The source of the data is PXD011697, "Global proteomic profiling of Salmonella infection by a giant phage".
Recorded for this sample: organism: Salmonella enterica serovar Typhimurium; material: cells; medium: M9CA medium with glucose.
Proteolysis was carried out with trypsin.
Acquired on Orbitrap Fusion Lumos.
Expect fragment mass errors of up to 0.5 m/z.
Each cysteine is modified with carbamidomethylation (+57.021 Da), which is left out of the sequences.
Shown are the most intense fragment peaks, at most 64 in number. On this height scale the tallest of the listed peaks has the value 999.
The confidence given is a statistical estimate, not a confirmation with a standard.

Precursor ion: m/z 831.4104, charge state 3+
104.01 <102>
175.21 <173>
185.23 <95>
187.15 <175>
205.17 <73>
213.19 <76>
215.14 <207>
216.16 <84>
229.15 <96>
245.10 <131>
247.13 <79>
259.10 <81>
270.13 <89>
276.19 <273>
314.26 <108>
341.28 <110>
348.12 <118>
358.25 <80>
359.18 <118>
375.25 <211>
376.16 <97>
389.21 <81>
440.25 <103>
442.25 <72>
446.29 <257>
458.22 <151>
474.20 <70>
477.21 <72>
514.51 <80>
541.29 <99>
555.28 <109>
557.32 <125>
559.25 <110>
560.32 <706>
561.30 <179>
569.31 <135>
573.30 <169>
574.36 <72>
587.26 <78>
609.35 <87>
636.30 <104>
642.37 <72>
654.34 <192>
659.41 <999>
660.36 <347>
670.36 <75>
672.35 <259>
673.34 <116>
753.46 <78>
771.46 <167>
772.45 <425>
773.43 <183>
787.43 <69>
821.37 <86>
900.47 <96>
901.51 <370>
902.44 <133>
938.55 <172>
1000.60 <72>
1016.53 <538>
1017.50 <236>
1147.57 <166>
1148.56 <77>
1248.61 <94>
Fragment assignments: y1 175.21 | y2 276.19 | y3 375.25 | y4 446.29 | y5 560.32 | y6 659.41 | y7 772.45 | y8 901.51 | y9 1016.53 | y10 1147.57 | y11 1248.61 | b2 215.14 | b3 314.26 | b5 458.22 | b6 559.25 | b7 672.35 | b8 771.46 | b9 900.47 | y2-NH3 259.10 | y3-NH3 358.25 | y6-NH3 642.37 | b5-H2O 440.25 | b6-H2O 541.29 | b7-H2O 654.34 | b16-H2O 2+ 787.43 | a2 187.15 | imm. M 104.01 | y5 isotope 561.30 | y6 isotope 660.36 | y7 isotope 773.43 | y8 isotope 902.44 | y9 isotope 1017.50 | y10 isotope 1148.56
Putative peptide: VDVGSTLVESAGETMDEIVNAVTR [0.99]
Mods: none; Precursor error: -0.7 ppm; Share of listed intensity explained: 71%; Bond coverage: 18 of 23; Observed mass: 2491.209 Da; Order taken from the database: V1-D2, G4-S5, S10-E13